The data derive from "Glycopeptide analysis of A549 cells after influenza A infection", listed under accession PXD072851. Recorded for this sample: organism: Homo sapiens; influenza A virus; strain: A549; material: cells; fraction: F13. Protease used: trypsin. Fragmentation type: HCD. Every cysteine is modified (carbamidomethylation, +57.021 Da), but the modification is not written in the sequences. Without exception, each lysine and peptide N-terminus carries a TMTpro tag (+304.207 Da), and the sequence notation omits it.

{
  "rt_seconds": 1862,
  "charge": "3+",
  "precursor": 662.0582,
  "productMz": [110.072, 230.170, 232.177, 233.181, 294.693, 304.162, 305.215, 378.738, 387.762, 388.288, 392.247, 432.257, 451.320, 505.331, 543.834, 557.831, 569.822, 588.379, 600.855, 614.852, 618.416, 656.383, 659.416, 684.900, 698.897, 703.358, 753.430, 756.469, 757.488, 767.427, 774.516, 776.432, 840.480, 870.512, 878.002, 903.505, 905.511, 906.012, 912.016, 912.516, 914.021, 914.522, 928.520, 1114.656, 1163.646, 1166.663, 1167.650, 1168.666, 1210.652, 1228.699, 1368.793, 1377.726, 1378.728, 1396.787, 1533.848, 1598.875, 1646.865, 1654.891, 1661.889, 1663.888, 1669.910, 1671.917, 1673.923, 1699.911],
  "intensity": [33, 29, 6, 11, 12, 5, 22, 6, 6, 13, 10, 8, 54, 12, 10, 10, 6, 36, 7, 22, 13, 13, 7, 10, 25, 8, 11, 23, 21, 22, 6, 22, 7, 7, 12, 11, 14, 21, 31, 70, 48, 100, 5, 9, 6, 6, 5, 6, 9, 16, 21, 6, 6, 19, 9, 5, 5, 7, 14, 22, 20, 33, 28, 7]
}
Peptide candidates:
#1 SLIRPNENPAHK (0.75)
#2 SIIRPNENPAHK (0.25)
The I/L forms fit the peaks equally well.
Measured neutral mass: 1983.153 Da
Annotation, assuming the first: 451.320 (y(1) +K); 588.379 (y(2) +H); 294.693 (y(2)++); 659.416 (y(3) +A); 756.469 (y(4) +P); 378.738 (y(4)++); 870.512 (y(5) +N); 1210.652 (y(8) +PNE); 392.247 (b(1) +S); 505.331 (b(2) +L); 618.416 (b(3) +I); 774.516 (b(4) +R); 387.762 (b(4)++); 1114.656 (b(7) +PNE); 557.831 (b(7)++); 1228.699 (b(8) +N); 614.852 (b(8)++); 1396.787 (b(10) +PA); 698.897 (b(10)++); 1533.848 (b(11) +H); 767.427 (b(11)++); 757.488 (b(4)-NH3); 1368.793 (a(10)); 656.383 (precursor-NH3+++); 110.072 (imm(H)); 305.215 (tag ion)